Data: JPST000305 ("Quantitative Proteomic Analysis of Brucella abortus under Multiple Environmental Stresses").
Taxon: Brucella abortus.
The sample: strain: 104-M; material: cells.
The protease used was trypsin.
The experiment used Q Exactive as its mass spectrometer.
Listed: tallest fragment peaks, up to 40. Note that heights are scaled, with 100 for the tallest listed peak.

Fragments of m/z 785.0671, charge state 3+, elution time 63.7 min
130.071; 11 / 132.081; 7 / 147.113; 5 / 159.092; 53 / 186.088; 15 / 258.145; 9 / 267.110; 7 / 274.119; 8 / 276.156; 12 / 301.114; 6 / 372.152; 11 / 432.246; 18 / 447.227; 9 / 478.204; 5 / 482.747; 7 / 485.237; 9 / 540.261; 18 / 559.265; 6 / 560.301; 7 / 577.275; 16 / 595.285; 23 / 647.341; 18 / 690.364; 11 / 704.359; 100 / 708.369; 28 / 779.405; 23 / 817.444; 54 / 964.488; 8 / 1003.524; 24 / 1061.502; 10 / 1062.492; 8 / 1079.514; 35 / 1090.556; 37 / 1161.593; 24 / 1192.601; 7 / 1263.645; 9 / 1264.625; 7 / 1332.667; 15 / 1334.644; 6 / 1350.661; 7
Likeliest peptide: EHGATVIANADLASWLGSQGVEK
Probability correct: 99%
Other possibilities: none
Mods: none
Monoisotopic mass: 2352.1710 Da
Mass error: +3.6 ppm
Bond coverage: 17 of 22
Organism: Brucella abortus
Measured neutral mass: 2352.179 Da
Order not fixed by the main ion series: E1-H2, G3-V6, G20-V21
Fragment annotation:
704.359,y7+
817.444,y8+
159.092,imm W
1090.556,y10+
1079.514,b11+
708.369,b7+
1161.593,y11+
1003.524,y9+
779.405,b8+
595.285,b6+
432.246,y4+
647.341,y6+
540.261,b11++
577.275,b6-H2O+
186.088,int AN
1332.667,b14-H2O+
276.156,y2+
690.364,b7-H2O+
372.152,int ANAD
1061.502,b11-H2O+
258.145,y2-H2O+
447.227,b9++
1263.645,b13+
274.119,int SW
964.488,b10+
1062.492,b11-NH3+
482.747,b10++
1192.601,b12+
1350.661,b14+
560.301,y5+
267.110,b2+
301.114,int NAD
147.113,y1+
478.204,b5-H2O+